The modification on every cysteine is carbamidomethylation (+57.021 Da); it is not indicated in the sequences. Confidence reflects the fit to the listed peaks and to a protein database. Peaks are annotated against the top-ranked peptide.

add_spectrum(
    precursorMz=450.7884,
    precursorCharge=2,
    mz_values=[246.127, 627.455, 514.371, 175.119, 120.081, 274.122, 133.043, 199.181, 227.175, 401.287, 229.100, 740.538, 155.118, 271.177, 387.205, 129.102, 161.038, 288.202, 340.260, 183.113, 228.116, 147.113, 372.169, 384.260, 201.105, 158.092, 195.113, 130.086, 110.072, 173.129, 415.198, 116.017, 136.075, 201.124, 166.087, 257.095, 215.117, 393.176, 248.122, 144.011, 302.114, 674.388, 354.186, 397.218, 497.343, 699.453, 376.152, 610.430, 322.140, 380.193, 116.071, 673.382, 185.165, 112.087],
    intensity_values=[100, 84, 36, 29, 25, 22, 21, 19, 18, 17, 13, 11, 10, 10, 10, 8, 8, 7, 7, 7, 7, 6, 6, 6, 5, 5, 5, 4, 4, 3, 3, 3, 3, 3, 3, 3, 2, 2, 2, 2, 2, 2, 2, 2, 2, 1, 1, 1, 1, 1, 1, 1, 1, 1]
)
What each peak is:
175.119 y1 +R
288.202 y2 +L
401.287 y3 +L
514.371 y4 +L
627.455 y5 +L
740.538 y6 +L
274.122 b2 +CL
387.205 b3 +L
158.092 y1-NH3
271.177 y2-NH3
384.260 y3-NH3
497.343 y4-NH3
610.430 y5-NH3
133.043 a1
246.127 a2
199.181 int(LL-CO)
227.175 int(LL)
340.260 int(LLL)
112.087 imm(R-NH3)
Sequences that fit:
1) CLLLLLR	99%
Modifications: only the fixed ones | Formula: C41H77N11O9S | Theoretical neutral mass: 899.5626 Da | Intensity explained: 73% | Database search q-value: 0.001 | From protein: Integrator complex subunit 5 isoform X1 (LOC118262053, A0A9R0CTY4) | Measured neutral mass: 899.562 Da

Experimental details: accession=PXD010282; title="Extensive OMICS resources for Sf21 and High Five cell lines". The study's record names Spodoptera frugiperda and Trichoplusia ni. Digestion enzyme: trypsin. These are deconvoluted peaks, so an ion of higher charge, the precursor included, can appear at its 1+ m/z.